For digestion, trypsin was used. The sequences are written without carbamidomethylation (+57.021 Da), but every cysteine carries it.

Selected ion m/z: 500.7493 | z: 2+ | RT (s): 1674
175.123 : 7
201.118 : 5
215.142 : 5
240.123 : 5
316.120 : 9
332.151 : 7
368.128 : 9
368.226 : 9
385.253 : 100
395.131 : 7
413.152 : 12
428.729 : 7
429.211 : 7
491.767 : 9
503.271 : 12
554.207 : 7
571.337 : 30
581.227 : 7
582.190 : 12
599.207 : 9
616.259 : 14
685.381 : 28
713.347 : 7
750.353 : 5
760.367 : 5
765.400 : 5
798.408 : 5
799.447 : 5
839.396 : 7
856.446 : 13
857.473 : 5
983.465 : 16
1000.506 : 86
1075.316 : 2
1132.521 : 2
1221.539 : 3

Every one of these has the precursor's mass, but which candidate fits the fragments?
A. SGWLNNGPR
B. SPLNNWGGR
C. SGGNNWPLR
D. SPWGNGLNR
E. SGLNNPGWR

Best fit: C
Per candidate, the matched b and y ions number 2 for A, 0 for B, 7 for C, 0 for D and 2 for E.

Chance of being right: 0.99
Fragment annotation: b4 = 316.120; y3-NH3 = 368.226; y3 = 385.253; y7^2+ = 428.729; y4 = 571.337; b6 = 616.259; y5 = 685.381; y7 = 856.446; precursor = 1000.506